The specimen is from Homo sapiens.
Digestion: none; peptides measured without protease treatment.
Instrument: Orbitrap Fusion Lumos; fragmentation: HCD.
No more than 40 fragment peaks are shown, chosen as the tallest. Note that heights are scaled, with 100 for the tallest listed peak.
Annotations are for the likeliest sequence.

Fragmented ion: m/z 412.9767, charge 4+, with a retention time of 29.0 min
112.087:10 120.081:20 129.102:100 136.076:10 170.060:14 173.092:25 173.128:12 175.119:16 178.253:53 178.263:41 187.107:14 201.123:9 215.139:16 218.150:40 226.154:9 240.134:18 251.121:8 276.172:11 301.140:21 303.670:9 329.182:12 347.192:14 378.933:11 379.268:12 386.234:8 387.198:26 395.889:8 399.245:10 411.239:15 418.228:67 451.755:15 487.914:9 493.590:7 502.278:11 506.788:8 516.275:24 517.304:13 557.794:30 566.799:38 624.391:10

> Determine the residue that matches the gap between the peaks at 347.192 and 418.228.
Observed difference: 71.036. Matching residue: alanine (A). Residue mass: 71.037.

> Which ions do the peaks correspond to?
y_4 at 418.23, y_2 at 218.15, b_9(2+) at 566.80, b_9-H2O(2+) at 557.79, b_8(2+) at 516.28, imm(F) at 120.08, b_7(2+) at 451.76, y_3 at 347.19, y_3-H2O at 329.18, b_3 at 399.25, b_5 at 624.39, imm(R-NH3) at 112.09, y_2-NH3 at 201.12, b_6(2+) at 386.23

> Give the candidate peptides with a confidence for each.
1. RKNPKFMETVAEKA [0.99]

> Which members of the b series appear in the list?
b3, b5, b6, b7, b8 and b9.

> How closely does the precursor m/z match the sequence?
The m/z should be 412.9764 in theory, so the error is +0.6 ppm.

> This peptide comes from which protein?
Clusterin (CLU, P10909), residues 425 to 438.